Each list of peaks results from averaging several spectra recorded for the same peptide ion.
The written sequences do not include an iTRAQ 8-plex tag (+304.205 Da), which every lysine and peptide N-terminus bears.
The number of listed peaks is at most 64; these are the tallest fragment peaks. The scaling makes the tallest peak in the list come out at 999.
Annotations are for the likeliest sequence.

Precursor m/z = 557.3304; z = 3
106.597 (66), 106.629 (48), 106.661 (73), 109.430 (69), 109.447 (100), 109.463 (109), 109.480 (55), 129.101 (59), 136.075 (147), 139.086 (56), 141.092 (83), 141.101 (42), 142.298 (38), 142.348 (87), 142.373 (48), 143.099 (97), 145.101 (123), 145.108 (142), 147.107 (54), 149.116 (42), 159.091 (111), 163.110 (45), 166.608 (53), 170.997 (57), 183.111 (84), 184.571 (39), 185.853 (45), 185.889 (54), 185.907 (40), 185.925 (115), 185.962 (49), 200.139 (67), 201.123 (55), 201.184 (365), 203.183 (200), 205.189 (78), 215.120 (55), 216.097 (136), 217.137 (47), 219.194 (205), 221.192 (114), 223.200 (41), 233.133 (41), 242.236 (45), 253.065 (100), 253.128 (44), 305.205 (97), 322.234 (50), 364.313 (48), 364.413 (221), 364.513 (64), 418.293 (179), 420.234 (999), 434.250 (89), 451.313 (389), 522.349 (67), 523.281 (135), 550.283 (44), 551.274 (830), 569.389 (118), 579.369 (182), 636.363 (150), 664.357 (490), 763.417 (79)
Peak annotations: y(1) +K 451.313 | y(2) +A 522.349 | y(3) +G 579.369 | b(1) +D 420.234 | b(2) +M 551.274 | b(3) +I 664.357 | b(4) +V 763.417 | a(2) 523.281 | a(3) 636.363 | int VT-H2O 183.111 | int VT 201.123 | int TN 216.097 | tag ion 305.205
ID: DMIVTNLGAK, probability 0.99
PTMs: only the fixed ones
Elemental formula: C59[13C]14H128N18[15N]2O21S
Intensity explained: 46%
Protein's organism: Arabidopsis thaliana

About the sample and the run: Derived from Arabidopsis thaliana. Frag. method: HCD.